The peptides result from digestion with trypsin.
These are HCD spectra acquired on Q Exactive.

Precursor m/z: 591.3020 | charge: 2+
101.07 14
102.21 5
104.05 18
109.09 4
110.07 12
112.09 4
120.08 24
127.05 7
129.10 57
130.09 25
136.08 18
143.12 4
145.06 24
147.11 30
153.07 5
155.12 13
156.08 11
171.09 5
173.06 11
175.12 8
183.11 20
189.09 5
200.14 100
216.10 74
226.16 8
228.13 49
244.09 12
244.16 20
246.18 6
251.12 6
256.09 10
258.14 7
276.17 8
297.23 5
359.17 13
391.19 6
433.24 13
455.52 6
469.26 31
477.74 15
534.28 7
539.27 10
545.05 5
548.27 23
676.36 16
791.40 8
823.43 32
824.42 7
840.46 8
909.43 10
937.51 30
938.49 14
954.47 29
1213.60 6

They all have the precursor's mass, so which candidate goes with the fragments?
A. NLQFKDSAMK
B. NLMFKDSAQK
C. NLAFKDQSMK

Candidate B. b and y ions that find a matching peak: 5 for A, 10 for B and 5 for C.

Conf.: confident
Peak annotations: a2 (200.14), y1-18 (129.10), b2 (228.13), y7 (823.43), y1 (147.11), y8 (954.47), y1-17 (130.09), Imm-F (120.08), y5 (548.27), Imm-M (104.05), y6 (676.36), y8^2 (477.74), Imm-Q (101.07), y4 (433.24), b3 (359.17), internal FK (276.17), y9^2 (534.28), y2-17 (258.14)